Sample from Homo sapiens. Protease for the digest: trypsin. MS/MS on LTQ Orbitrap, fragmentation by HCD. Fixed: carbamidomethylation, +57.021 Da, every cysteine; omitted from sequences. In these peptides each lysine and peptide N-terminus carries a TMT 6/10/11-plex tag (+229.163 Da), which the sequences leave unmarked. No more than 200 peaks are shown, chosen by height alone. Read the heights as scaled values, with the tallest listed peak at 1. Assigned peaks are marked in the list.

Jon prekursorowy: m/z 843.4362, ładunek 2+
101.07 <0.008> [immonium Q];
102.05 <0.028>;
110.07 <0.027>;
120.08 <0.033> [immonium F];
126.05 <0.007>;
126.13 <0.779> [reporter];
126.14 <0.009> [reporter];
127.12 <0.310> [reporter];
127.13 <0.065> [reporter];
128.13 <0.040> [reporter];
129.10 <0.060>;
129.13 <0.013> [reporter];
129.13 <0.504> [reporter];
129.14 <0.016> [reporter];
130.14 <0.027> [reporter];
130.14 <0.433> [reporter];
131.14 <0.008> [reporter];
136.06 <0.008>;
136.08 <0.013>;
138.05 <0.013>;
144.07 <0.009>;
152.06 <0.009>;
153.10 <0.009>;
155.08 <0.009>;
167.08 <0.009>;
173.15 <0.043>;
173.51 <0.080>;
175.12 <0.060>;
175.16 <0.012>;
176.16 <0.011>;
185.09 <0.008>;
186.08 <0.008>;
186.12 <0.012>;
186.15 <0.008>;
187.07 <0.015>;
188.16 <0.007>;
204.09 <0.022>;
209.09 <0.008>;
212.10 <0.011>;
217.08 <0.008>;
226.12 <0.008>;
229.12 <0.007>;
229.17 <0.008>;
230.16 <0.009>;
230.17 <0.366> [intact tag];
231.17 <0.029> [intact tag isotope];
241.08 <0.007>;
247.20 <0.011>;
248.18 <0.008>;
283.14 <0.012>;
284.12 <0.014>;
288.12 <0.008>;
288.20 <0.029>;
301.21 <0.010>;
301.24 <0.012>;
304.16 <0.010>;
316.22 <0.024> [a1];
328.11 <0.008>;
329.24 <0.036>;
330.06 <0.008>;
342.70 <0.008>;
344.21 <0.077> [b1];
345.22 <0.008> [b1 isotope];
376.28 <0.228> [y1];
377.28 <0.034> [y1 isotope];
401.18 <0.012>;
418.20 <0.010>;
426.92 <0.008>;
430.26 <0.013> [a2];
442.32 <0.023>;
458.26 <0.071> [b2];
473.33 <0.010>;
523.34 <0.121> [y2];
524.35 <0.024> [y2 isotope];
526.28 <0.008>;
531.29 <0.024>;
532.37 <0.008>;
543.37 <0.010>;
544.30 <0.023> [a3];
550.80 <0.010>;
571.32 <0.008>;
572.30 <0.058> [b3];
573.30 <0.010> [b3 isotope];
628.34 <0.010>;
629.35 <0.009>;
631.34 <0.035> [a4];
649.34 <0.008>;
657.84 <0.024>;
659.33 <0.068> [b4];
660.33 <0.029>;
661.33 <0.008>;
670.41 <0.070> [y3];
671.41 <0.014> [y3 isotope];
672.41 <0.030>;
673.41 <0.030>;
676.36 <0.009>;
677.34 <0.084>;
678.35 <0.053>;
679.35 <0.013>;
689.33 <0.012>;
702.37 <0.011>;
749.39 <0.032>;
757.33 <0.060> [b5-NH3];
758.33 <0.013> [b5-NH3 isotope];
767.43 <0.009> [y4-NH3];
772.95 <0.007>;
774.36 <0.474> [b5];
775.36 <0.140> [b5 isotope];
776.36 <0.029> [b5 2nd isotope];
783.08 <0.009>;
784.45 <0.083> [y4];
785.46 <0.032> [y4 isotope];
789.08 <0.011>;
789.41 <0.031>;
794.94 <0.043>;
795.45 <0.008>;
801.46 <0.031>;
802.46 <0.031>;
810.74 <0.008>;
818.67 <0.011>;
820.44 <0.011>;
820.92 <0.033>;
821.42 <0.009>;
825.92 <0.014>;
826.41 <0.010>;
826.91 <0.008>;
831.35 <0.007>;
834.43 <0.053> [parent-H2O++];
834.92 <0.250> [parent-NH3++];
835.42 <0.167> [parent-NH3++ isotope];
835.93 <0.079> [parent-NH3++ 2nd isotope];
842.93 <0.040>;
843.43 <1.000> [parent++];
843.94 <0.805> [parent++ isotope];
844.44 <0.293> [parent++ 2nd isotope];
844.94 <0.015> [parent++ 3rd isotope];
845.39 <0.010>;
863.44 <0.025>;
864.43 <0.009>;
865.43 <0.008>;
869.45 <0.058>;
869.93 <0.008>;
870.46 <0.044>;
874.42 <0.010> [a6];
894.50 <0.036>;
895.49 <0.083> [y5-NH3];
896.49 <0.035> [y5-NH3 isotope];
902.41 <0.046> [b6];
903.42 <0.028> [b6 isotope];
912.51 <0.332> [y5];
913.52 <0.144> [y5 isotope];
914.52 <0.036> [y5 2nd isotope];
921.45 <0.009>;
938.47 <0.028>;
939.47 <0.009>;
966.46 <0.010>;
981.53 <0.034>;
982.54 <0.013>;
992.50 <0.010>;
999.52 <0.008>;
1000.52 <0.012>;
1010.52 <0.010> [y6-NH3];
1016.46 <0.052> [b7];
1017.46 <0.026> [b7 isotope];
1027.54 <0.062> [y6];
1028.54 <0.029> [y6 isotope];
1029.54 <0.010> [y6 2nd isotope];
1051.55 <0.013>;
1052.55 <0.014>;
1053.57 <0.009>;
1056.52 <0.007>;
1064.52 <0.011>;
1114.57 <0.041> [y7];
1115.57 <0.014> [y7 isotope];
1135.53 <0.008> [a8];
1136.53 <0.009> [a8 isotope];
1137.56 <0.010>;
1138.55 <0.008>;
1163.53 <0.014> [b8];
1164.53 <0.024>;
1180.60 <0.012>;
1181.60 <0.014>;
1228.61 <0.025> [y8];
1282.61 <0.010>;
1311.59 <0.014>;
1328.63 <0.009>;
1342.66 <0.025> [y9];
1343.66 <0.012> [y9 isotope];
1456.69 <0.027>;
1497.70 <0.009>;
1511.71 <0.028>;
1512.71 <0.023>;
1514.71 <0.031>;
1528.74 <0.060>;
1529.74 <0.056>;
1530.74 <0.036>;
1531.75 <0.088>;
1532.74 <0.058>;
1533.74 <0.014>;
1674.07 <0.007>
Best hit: NNNSN(+0.98)QNFFK (prob. 0.99)
Chemical formula: C68[13C]8H114N18[15N]2O23 | Source protein: General vesicular transport factor p115 (USO1, O60763) | Observed mass: 1684.858 Da